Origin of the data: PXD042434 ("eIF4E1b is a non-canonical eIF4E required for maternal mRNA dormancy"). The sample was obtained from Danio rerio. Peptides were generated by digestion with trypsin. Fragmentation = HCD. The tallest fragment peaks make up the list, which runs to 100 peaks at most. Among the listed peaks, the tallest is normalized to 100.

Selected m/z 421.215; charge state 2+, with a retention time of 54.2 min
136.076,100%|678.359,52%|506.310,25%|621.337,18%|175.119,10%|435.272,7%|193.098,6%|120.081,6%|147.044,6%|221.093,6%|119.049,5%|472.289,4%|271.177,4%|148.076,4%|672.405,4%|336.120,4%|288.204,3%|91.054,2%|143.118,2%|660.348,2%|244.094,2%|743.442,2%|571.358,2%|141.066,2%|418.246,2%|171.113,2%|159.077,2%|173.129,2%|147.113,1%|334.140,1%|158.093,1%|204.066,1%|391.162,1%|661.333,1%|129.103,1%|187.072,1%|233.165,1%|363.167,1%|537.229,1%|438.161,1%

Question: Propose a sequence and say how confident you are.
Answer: YGDAFLR
Assignment confidence: 0.99

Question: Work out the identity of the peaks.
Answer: 175.119 [y1 +R], 288.204 [y2 +L], 435.272 [y3 +F], 506.310 [y4 +A], 621.337 [y5 +D], 678.359 [y6 +G], 221.093 [b2 +YG], 336.120 [b3 +D], 158.093 [y1-NH3], 271.177 [y2-NH3], 418.246 [y3-NH3], 660.348 [y6-H2O], 661.333 [y6-NH3], 193.098 [a2], 159.077 [int(DA-CO)], 187.072 [int(DA)], 244.094 [int(GDA)], 334.140 [int(DAF)], 391.162 [int(GDAF)], 120.081 [imm F], 136.076 [imm Y]

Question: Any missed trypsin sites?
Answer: Zero missed sites.

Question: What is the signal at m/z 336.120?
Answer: m/z 336.120 corresponds to b3, i.e. the first 3 residues (YGD), charge 1+.

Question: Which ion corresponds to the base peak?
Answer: The annotation at m/z 136.076 is imm Y, which stands for the immonium ion of tyrosine.

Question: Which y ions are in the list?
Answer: y1, y2, y3, y4, y5 and y6.